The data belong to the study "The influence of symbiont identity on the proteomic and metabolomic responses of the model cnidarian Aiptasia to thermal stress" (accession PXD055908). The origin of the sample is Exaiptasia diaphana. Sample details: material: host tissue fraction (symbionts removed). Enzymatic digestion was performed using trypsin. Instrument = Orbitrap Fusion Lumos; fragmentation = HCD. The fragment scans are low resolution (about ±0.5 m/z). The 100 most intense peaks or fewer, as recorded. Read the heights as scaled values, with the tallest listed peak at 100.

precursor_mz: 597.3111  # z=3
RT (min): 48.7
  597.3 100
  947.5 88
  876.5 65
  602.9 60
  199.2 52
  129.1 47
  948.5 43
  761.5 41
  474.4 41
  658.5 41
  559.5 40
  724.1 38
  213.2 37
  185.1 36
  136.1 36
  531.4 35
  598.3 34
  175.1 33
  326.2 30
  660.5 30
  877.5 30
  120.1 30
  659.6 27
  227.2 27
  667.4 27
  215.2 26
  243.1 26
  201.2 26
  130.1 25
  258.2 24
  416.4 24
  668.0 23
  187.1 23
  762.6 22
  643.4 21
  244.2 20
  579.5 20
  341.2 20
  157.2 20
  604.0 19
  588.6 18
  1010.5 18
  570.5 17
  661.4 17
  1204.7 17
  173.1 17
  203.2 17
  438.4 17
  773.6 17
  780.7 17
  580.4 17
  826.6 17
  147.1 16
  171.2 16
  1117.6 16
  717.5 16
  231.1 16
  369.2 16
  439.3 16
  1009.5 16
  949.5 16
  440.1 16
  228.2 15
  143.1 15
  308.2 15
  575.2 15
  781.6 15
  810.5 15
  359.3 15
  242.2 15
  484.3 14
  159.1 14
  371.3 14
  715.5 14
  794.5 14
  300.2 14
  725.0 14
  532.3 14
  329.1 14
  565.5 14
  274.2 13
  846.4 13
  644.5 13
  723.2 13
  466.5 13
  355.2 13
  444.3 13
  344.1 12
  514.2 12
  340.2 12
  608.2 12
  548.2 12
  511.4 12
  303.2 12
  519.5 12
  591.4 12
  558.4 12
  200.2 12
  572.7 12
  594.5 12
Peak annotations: 157.2 = y1-H2O+, 175.1 = y1+, 203.2 = a2+, 213.2 = b2-H2O+, 231.1 = b2+, 303.2 = y2+, 326.2 = b3-H2O+, 416.4 = y3+, 474.4 = y8++, 531.4 = y4+, 532.3 = y4+ isotope, 558.4 = a5+, 559.5 = y10++, 591.4 = precursor-H2O+++, 602.9 = y11++, 643.4 = y5-NH3+, 660.5 = y5+, 667.4 = y12++, 724.1 = y13++, 761.5 = y6+, 762.6 = y6+ isotope, 780.7 = y14++, 876.5 = y7+, 877.5 = y7+ isotope, 947.5 = y8+, 948.5 = y8+ isotope, 1117.6 = y10+, 1204.7 = y11+
Best match: ETLLESGLADTEDIKR, probability 0.99
PTMs: none
Formula: C75H128N20O30
Cleavages seen: 13 of 15
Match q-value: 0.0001
From protein: Pyruvate dehydrogenase E1 component subunit alpha (A0A913XX10)
Taxon: Exaiptasia diaphana
Order not shown by the fragments: E1-T2, G7-L8